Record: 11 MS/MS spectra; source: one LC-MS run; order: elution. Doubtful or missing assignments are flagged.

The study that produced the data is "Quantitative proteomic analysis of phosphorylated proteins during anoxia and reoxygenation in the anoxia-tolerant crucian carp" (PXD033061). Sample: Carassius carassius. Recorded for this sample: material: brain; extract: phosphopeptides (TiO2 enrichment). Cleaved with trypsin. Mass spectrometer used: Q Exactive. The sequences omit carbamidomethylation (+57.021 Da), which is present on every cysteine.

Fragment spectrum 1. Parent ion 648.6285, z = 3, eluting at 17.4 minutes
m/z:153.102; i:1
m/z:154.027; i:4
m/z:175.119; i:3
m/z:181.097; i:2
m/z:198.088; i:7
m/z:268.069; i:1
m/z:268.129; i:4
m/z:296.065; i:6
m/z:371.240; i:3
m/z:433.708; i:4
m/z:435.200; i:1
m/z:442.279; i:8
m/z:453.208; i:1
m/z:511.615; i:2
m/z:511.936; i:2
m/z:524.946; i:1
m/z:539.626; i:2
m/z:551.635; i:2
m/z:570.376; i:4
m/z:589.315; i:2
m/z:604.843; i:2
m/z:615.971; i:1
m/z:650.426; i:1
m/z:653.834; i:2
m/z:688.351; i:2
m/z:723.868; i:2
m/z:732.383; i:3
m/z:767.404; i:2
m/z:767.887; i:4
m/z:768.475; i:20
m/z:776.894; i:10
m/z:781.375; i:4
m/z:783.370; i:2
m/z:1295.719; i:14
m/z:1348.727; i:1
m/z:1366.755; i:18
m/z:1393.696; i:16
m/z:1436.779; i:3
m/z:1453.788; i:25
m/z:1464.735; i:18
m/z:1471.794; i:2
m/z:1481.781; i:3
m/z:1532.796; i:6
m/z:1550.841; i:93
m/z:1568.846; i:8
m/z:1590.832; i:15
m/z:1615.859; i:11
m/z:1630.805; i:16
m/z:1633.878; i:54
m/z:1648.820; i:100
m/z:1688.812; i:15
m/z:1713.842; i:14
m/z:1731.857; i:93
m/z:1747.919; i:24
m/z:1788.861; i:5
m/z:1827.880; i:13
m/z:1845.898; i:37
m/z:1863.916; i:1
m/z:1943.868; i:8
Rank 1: GGT(+79.97)PSASTRNS(+79.97)PTKAPVR
Estimated confidence: 80%
Not ruled out: GGT(+79.97)PSAST(+79.97)RNSPTKAPVR, 15%
Explained peaks (top candidate): y1+ (175.119), b3-H3PO4+ (198.088), a3+ (268.069), b3+ (296.065), y3+ (371.240), y4+ (442.279), b6-H3PO4+ (453.208), y5+ (570.376), y11-H3PO4++ (604.843), prec-H3PO4+++ (615.971), y11++ (653.834), y12-H2O++ (688.351), y13-H2O++ (723.868), y7+ (768.475), y12-H3PO4+ (1295.719), y13-H3PO4+ (1366.755), y12+ (1393.696), y14-H3PO4+ (1453.788), y13+ (1464.735), y15-H3PO4+ (1550.841), y15-H2O+ (1630.805), y15+ (1648.820), y16-H3PO4+ (1731.857), prec+ (1943.868)

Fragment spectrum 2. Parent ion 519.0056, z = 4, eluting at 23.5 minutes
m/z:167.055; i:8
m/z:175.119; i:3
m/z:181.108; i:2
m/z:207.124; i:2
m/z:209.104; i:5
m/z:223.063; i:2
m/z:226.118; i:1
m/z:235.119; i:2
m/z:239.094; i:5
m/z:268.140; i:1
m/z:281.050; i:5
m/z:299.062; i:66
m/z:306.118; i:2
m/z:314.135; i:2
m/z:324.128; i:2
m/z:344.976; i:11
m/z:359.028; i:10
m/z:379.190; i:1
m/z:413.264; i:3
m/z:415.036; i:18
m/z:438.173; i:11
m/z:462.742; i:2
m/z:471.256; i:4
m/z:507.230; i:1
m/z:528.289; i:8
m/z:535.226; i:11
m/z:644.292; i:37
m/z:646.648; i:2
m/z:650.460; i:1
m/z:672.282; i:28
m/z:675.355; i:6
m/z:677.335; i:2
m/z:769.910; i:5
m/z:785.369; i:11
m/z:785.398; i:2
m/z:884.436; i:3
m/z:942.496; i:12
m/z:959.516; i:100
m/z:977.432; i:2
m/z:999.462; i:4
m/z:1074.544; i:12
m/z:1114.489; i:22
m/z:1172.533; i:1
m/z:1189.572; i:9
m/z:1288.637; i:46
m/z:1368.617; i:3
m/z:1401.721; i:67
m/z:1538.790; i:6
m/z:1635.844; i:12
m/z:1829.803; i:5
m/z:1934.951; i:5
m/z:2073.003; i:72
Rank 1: HADNPHLVDDQRFPQQR
Estimated confidence: 99%
PTMs: none; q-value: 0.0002; Order not fixed by the main ion series: H1-A2, Q11-R12, P14-Q16
Explained peaks: y1+ (175.119), a2+ (181.108), int(PH-CO) (207.124), b2+ (209.104), int(PQ) (226.118), int(PH) (235.119), b3-H2O+ (306.118), b3+ (324.128), b4+ (438.173), a5+ (507.230), y4+ (528.289), b5+ (535.226), a6+ (644.292), b6+ (672.282), y5+ (675.355), b7+ (785.369), b8+ (884.436), y7-NH3+ (942.496), y7+ (959.516), b9+ (999.462), y8+ (1074.544), b10+ (1114.489), y9-NH3+ (1172.533), y9+ (1189.572), y10+ (1288.637), y11+ (1401.721), y12+ (1538.790), y13+ (1635.844), prec+ (2073.003)

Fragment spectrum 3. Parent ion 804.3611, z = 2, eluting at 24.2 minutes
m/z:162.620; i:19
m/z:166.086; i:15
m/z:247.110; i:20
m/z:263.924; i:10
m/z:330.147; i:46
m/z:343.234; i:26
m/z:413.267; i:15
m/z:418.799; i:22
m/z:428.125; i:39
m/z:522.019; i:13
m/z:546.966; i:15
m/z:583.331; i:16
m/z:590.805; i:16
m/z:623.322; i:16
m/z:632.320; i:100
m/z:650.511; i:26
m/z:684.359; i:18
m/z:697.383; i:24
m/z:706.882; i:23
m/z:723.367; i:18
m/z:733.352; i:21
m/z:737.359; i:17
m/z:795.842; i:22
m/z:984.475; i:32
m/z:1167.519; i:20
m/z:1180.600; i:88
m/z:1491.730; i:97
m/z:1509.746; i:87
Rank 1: VM(+15.99)T(+79.97)PVTSGKTS(+79.97)PVK
Estimated confidence: 65%
Not ruled out: VM(+15.99)T(+79.97)PVTS(+79.97)GKTSPVK, 10%; VM(+15.99)T(+79.97)PVTSGKT(+79.97)SPVK, 10%; VM(+15.99)T(+79.97)PVT(+79.97)SGKTSPVK, 5%
Explained peaks (top candidate): b2+ (247.110), b3-H3PO4+ (330.147), y3+ (343.234), b3+ (428.125), y11++ (590.805), y12-H3PO4++ (632.320), prec-NH3++ (795.842), y9+ (984.475), b11-H3PO4+ (1167.519), y11+ (1180.600)

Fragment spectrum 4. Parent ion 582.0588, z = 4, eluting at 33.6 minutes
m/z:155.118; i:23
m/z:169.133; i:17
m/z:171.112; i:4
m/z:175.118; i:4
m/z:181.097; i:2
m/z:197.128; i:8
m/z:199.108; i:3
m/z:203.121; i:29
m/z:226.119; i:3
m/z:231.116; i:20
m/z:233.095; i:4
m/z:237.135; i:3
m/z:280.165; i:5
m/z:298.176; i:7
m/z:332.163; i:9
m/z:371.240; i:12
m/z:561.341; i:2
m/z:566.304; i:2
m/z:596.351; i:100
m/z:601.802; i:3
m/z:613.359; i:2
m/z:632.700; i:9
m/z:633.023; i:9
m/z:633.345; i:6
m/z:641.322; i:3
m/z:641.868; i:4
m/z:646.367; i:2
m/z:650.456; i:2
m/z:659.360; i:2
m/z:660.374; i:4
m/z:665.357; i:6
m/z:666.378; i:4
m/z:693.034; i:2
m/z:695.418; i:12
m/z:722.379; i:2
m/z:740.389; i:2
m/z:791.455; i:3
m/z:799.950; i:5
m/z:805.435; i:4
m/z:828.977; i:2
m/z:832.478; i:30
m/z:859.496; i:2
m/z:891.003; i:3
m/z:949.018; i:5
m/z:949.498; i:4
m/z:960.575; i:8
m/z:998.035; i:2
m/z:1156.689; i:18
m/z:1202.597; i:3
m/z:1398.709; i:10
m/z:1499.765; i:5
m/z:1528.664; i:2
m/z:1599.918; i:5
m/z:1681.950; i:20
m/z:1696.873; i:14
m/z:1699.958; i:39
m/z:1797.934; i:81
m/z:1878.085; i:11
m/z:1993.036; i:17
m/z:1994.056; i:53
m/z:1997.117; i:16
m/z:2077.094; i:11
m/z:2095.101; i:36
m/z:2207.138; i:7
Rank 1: VMTPVTSGKTS(+79.97)PVKHVPQPVR
Estimated confidence: 98%
PTMs: phosphorylation on S11; Order not fixed by the main ion series: V1-M2, P4-V5, G8-S11, P12-V13, P17-Q18, P19-V20
Explained peaks: int(PV-CO) (169.133), int(TP-CO) (171.112), y1+ (175.118), int(TP-H2O) (181.097), int(PV) (197.128), int(TP) (199.108), a2+ (203.121), int(PQ) (226.119), b2+ (231.116), int(MT) (233.095), int(HV) (237.135), int(TPV-H2O) (280.165), int(TPV) (298.176), b3+ (332.163), y3+ (371.240), y15+++ (566.304), y5+ (596.351), y11-H3PO4++ (613.359), y18+++ (665.357), y6+ (695.418), y14++ (805.435), y7+ (832.478), y8+ (960.575), y10+ (1156.689), y15+ (1696.873), y16-H3PO4+ (1699.958), y16+ (1797.934), y18+ (1994.056), y19-H3PO4+ (1997.117), y19-H2O+ (2077.094), y19+ (2095.101)

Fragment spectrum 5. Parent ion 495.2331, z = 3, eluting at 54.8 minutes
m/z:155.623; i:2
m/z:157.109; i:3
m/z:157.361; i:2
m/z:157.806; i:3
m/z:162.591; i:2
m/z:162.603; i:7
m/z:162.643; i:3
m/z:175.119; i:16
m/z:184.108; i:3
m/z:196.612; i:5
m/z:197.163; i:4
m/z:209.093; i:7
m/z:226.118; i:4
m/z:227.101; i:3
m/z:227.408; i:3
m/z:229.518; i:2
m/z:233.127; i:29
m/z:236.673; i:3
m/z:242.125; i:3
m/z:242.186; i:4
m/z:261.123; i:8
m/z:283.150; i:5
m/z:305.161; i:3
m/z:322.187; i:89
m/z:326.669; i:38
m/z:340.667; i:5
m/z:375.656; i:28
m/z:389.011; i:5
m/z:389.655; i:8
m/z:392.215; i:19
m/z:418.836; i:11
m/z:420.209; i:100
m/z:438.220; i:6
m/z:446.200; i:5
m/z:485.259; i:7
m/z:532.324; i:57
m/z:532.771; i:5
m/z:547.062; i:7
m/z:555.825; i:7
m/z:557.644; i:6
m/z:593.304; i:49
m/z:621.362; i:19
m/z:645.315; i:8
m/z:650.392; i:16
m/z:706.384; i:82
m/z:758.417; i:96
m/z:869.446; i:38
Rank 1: RGS(+79.97)HPYLGVDFR
Estimated confidence: 99%
PTMs: phosphorylation on S3; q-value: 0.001; Order not fixed by the main ion series: R1-P5, G8-D10
Explained peaks: y1-H2O+ (157.109), y1+ (175.119), int(PY-CO) (233.127), int(PY) (261.123), b3-H3PO4+ (283.150), y2-NH3+ (305.161), y2+ (322.187), b6-H3PO4++ (340.667), b6++ (389.655), b4-H3PO4+ (420.209), b7++ (446.200), b10-H3PO4++ (532.771), y5+ (593.304), y6+ (706.384), y7+ (869.446)

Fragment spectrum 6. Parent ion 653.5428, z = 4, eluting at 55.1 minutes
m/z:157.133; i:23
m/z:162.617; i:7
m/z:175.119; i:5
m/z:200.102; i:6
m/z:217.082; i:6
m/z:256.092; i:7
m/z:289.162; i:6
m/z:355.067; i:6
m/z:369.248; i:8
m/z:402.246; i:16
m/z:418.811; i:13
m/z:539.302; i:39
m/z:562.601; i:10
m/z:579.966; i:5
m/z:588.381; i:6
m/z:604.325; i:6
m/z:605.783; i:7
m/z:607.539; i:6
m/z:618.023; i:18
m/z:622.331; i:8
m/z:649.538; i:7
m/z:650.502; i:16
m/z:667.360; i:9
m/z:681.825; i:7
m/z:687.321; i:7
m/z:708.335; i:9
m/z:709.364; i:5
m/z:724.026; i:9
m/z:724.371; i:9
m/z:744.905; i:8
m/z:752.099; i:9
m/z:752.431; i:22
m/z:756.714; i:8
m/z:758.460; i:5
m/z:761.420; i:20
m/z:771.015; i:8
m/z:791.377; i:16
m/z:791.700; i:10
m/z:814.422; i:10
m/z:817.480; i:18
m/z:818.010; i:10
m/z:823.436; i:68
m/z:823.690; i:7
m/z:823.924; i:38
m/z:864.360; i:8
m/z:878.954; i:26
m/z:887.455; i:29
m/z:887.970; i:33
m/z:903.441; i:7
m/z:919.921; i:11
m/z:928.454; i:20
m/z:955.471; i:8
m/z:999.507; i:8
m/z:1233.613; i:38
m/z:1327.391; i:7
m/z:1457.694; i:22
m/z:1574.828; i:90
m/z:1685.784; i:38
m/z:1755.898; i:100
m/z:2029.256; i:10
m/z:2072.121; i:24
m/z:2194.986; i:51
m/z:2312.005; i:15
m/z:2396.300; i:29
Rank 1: AAGTDGGKTS(+79.97)PMSHSFANFQHLNR
Estimated confidence: 80%
Not ruled out: AAGT(+79.97)DGGKTSPMSHSFANFQHLNR, 10%; AAGTDGGKT(+79.97)SPMSHSFANFQHLNR, 5%
Explained peaks (top candidate): y1+ (175.119), b3+ (200.102), y2+ (289.162), y3+ (402.246), y4+ (539.302), y14+++ (562.601), y22++++ (618.023), y5+ (667.360), y20+++ (771.015), y6+ (814.422), y22+++ (823.690), y8+ (999.507), y10+ (1233.613), y12+ (1457.694), y14+ (1685.784)

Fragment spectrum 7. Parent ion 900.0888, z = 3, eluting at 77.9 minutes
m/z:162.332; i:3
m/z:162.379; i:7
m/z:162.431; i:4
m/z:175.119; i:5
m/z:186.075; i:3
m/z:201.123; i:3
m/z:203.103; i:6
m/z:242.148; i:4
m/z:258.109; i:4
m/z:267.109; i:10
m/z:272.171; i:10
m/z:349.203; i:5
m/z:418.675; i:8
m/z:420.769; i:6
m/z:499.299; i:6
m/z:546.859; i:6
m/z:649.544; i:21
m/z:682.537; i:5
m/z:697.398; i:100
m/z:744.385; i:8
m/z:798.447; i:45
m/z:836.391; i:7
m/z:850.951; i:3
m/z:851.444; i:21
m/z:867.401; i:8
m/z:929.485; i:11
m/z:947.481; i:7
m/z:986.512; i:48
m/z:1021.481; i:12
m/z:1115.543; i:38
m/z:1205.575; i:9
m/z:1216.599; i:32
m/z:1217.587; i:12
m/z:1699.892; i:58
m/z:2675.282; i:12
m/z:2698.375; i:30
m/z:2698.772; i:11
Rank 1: NTS(+79.97)FSEHKLTTGVTEGMTPTAGVPR
Estimated confidence: 20%
Not ruled out: NTSFS(+79.97)EHKLTTGVTEGMTPTAGVPR, 20%; NT(+79.97)SFSEHKLTTGVTEGMTPTAGVPR, 20%; NTSFSEHKLTT(+79.97)GVTEGMTPTAGVPR, 15%
Explained peaks (top candidate): y1+ (175.119), int(VT) (201.123), int(TT) (203.103), int(EH) (267.109), y2+ (272.171), y7++ (349.203), y5+ (499.299), y7+ (697.398), y8+ (798.447), y9+ (929.485), y10+ (986.512), y11+ (1115.543), y12+ (1216.599)

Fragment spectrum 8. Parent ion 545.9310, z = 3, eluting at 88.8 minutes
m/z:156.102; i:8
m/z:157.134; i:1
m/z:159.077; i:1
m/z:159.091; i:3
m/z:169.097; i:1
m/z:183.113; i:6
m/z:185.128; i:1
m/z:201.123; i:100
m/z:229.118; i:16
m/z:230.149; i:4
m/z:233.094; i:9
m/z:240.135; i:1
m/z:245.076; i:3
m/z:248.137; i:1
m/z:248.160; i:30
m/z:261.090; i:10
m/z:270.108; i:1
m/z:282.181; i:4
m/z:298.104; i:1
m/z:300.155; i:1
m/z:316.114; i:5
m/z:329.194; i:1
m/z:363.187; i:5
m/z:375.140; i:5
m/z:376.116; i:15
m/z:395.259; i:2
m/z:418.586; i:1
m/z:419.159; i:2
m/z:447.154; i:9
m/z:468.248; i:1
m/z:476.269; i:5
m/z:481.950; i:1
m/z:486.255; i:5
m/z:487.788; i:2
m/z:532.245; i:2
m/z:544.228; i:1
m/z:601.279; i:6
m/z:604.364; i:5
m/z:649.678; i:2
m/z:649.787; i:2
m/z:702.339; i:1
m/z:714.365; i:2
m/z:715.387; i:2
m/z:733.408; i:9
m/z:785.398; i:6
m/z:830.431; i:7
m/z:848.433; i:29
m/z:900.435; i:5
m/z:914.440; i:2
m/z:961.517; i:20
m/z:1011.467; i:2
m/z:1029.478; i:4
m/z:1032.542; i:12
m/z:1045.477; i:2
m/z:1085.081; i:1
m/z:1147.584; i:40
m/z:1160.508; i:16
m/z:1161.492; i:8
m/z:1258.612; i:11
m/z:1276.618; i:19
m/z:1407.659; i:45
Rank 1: DIMEDAIDEKLDTK
Estimated confidence: 99%
PTMs: none; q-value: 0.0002; Order not fixed by the main ion series: D1-I2, T13-K14
Explained peaks: int(AI-CO) (157.134), int(AI) (185.128), a2+ (201.123), b2+ (229.118), y2-H2O+ (230.149), int(ME-CO) (233.094), int(ED) (245.076), y2+ (248.160), int(ME) (261.090), int(EDA-H2O) (298.104), int(DAI) (300.155), int(EDA) (316.114), y3+ (363.187), int(MED) (376.116), int(MEDA) (447.154), y4+ (476.269), int(IDEK) (486.255), y5+ (604.364), y6-H2O+ (715.387), y6+ (733.408), y7-H2O+ (830.431), y7+ (848.433), y8+ (961.517), y9+ (1032.542), y10+ (1147.584), b10+ (1160.508), y11-H2O+ (1258.612), y11+ (1276.618), y12+ (1407.659)

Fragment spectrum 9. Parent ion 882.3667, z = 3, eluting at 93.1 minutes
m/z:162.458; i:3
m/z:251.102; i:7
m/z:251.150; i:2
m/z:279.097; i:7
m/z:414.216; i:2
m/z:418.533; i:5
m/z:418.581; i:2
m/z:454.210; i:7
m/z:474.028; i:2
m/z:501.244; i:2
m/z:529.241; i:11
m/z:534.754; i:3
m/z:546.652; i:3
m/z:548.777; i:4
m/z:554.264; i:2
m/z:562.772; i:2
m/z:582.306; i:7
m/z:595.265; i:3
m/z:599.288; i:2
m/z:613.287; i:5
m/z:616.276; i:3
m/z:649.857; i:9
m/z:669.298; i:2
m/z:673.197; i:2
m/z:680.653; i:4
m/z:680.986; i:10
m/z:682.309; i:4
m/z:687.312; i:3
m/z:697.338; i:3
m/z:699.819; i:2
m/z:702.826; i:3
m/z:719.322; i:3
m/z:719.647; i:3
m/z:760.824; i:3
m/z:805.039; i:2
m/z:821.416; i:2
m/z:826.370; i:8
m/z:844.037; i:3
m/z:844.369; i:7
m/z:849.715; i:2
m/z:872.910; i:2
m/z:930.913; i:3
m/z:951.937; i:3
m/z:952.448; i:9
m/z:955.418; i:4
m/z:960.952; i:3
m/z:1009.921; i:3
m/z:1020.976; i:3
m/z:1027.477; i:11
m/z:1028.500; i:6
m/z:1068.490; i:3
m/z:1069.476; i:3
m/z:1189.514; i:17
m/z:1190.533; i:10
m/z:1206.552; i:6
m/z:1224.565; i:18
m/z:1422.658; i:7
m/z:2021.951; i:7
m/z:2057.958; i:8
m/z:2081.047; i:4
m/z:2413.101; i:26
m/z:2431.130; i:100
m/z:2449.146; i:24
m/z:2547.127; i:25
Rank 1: DYLHSAGTIS(+79.97)PTSS(+79.97)LEEDKCFK
Estimated confidence: 55%
Not ruled out: DYLHSAGTIS(+79.97)PTS(+79.97)SLEEDKCFK, 20%; DYLHSAGT(+79.97)ISPTSS(+79.97)LEEDKCFK, 10%; DYLHSAGTIS(+79.97)PT(+79.97)SSLEEDKCFK, 5%
Explained peaks (top candidate): a2+ (251.102), b2+ (279.097), int(YLH) (414.216), y3+ (454.210), a4+ (501.244), b4+ (529.241), y8++ (534.754), b11-H3PO4++ (562.772), y4+ (582.306), b12-H3PO4++ (613.287), b5+ (616.276), b6-H2O+ (669.298), b6+ (687.312), y5+ (697.338), y12++ (760.824), y6+ (826.370), prec-H3PO4+++ (849.715), y16-H3PO4++ (930.913), y7+ (955.418), b10-H3PO4+ (1027.477), y8+ (1068.490), y10-H3PO4+ (1224.565), y12-H3PO4+ (1422.658)

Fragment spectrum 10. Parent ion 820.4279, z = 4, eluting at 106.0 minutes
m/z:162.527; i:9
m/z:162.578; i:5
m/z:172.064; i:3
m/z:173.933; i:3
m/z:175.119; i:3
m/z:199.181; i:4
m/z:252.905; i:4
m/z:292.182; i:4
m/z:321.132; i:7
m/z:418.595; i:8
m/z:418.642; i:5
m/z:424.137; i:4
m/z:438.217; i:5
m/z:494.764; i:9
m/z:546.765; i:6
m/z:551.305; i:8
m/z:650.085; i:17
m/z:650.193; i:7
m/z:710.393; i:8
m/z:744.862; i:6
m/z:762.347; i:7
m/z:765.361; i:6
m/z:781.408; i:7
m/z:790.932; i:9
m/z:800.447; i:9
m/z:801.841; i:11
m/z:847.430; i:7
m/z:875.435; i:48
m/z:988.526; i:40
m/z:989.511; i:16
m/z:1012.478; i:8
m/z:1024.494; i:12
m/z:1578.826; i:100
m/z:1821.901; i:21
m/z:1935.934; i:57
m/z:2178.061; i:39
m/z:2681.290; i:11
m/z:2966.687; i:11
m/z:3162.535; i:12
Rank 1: NRYEIAQILLENGADPNATDKLESTPLHR
Estimated confidence: 90%
PTMs: none; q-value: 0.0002; Order not fixed by the main ion series: N1-Q7, L10-E11, G13-A14, P16-E23, S24-H28
Explained peaks: y1+ (175.119), b7++ (438.217), b8++ (494.764), b9++ (551.305), y6+ (710.393), y14-NH3++ (781.408), y15++ (847.430), b7+ (875.435), b8+ (988.526), y19-NH3++ (1024.494), y14+ (1578.826), y17+ (1821.901), y18+ (1935.934), y20+ (2178.061)

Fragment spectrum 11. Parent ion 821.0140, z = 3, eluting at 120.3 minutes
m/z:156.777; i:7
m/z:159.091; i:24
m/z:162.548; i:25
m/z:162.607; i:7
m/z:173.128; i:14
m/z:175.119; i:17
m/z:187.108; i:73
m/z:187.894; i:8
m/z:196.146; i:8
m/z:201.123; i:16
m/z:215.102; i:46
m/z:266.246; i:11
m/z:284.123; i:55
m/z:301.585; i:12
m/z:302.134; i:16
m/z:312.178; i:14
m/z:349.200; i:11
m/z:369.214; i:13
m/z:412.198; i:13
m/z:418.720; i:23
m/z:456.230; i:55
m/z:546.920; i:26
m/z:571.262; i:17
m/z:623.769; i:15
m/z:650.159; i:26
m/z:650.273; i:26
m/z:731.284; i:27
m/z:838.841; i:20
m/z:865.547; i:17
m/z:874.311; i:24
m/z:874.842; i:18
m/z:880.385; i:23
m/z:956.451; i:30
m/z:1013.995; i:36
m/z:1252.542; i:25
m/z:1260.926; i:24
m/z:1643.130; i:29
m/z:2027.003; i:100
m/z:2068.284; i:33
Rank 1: DVSLSLVS(+79.97)SCSCELLCDGSHR
Estimated confidence: 40%
Not ruled out: DVSLSLVSSCS(+79.97)CELLCDGSHR, 25%; DVSLSLVSS(+79.97)CSCELLCDGSHR, 25%
Explained peaks (top candidate): y1+ (175.119), a2+ (187.108), b2+ (215.102), b3-H2O+ (284.123), b3+ (302.134), y2+ (312.178), y4+ (456.230), y5+ (571.262), y10++ (623.769), y6+ (731.284), y14++ (874.311)